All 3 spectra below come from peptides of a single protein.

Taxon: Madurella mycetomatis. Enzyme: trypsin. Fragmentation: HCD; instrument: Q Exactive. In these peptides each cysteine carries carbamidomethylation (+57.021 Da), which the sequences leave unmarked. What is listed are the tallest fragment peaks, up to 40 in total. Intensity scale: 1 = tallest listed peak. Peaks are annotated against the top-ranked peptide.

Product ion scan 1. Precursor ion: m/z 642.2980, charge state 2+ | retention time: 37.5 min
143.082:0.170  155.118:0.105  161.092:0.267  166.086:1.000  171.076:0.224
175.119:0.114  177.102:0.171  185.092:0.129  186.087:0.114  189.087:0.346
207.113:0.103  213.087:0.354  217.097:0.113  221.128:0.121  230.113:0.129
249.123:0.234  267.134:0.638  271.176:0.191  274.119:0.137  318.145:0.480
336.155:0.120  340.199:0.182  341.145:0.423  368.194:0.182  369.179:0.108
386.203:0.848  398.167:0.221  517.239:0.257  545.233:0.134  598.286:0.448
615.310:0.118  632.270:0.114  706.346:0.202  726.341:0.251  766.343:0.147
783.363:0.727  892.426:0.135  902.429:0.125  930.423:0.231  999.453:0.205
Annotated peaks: [(143.08, "int(AA)"), (161.09, "int(ST-CO)"), (166.09, "y1"), (171.08, "int(ST-H2O)"), (185.09, "int(DP-CO)"), (186.09, "int(QG)"), (189.09, "int(ST)"), (213.09, "int(DP)"), (249.12, "y2-H2O"), (267.13, "y2"), (271.18, "b3"), (336.16, "y3-H2O"), (341.15, "int(PDQ)"), (368.19, "b4-H2O"), (369.18, "b4-NH3"), (386.20, "b4"), (398.17, "int(PDQG)"), (545.23, "int(PDQGF)"), (598.29, "b6"), (632.27, "int(PDQGFS)"), (726.34, "b7"), (766.34, "b8-NH3"), (783.36, "b8"), (930.42, "b9"), (999.45, "b10-H2O")]
Rank 1: KAADPDQGFSTF
Confidence: 0.99

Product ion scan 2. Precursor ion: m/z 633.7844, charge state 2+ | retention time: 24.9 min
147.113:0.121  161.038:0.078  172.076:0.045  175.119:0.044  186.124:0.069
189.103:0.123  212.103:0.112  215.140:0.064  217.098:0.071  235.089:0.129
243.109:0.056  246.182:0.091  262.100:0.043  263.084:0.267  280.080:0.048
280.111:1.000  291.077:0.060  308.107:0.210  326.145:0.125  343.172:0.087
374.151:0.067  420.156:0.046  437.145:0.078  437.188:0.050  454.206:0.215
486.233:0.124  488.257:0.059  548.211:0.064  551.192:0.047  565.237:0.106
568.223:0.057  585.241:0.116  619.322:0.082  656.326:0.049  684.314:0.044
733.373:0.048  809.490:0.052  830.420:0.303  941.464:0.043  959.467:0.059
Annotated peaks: [(147.11, "y1"), (212.10, "int(PN)"), (243.11, "int(NQ)"), (246.18, "y2"), (280.11, "a2"), (308.11, "b2"), (326.15, "int(PNN)"), (374.15, "int(NQM)"), (437.15, "b3"), (454.21, "int(PNNQ)"), (488.26, "y4-NH3"), (619.32, "y5"), (684.31, "int(PNNQMV)"), (733.37, "y6"), (830.42, "y7"), (941.46, "y8-H2O"), (959.47, "y8")]
Rank 1: CFEPNNQMVK
Confidence: 0.99

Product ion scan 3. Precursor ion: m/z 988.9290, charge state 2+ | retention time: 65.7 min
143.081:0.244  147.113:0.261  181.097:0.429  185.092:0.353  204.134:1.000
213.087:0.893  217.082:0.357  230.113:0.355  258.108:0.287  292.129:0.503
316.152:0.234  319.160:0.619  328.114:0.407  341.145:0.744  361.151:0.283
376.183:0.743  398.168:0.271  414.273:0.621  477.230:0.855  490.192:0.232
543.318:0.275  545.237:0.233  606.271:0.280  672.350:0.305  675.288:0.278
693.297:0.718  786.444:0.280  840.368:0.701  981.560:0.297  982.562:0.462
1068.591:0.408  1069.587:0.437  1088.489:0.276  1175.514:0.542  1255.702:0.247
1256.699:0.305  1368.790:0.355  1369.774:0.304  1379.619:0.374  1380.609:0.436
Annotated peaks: [(143.08, "b2"), (147.11, "y1"), (185.09, "int(DP-CO)"), (204.13, "y2"), (213.09, "int(DP)"), (217.08, "int(SE)"), (230.11, "a3"), (258.11, "b3"), (292.13, "int(GFS)"), (319.16, "y3"), (328.11, "int(DPD)"), (341.15, "int(PDQ)"), (376.18, "y4"), (398.17, "int(PDQG)"), (477.23, "y5"), (545.24, "int(PDQGF)"), (606.27, "y6"), (675.29, "y7-H2O"), (693.30, "y7"), (840.37, "y8"), (1088.49, "y10"), (1175.51, "y11"), (1379.62, "y13")]
Rank 1: AADPDQGFSTFFSETGN(deam)GK
Confidence: 0.98

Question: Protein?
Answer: Tubulin alpha chain (MMYC01_202295, A0A175W8P0).

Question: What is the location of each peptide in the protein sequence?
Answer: KAADPDQGFSTF (41-52), AADPDQGFSTFFSETGNGK (42-60), CFEPNNQMVK (295-304).

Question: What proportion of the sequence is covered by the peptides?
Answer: The sequence coverage is 30 of 449 residues, equal to 7%.